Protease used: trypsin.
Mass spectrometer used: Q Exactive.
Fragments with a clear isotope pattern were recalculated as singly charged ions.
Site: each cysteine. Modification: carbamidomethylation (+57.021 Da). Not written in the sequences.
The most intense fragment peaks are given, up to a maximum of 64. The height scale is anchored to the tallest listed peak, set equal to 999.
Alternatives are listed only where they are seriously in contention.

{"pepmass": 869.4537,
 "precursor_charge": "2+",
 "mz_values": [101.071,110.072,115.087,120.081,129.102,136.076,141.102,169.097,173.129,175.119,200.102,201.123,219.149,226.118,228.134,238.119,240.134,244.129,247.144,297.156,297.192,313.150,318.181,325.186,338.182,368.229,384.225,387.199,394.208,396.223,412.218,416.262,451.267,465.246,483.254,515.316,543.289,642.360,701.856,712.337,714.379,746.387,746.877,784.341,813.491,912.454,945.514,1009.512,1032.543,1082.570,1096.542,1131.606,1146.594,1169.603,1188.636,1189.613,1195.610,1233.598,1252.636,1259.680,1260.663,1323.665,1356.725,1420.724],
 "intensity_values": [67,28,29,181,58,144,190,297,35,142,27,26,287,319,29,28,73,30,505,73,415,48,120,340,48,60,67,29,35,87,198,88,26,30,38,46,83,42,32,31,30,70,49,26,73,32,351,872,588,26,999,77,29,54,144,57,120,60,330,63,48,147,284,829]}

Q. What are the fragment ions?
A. 175.119 = y1 | 338.182 = y2 | 451.267 = y3 | 712.337 = y5 | 912.454 = y7 | 1009.512 = y8 | 1096.542 = y9 | 1195.610 = y10 | 1252.636 = y11 | 1323.665 = y12 | 1420.724 = y13 | 746.387 = y14 2+ | 247.144 = b2 | 318.181 = b3 | 543.289 = b6 | 642.360 = b7 | 945.514 = y8-CH4SO | 1032.543 = y9-CH4SO | 1188.636 = y11-CH4SO | 1259.680 = y12-CH4SO | 1356.725 = y13-CH4SO | 701.856 = y13-H2O 2+ | 219.149 = a2 | 141.102 = AP-CO internal | 169.097 = AP internal | 173.129 = TV-CO internal | 201.123 = TV internal | 226.118 = PAG internal | 228.134 = NL internal | 240.134 = APA internal | 244.129 = GVS internal | 297.156 = APAG internal | 325.186 = PAGV internal | 387.199 = FAPA internal | 412.218 = PAGVS internal | 120.081 = F immonium | 136.076 = Y immonium

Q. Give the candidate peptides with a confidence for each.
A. VFAPAGVSPTVM(ox)NLYR
Confidence in the match: 0.99

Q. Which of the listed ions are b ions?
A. b2, b3, b6 and b7.

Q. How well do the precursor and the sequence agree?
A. The deviation from the calculated m/z of 869.4533 is +0.5 ppm.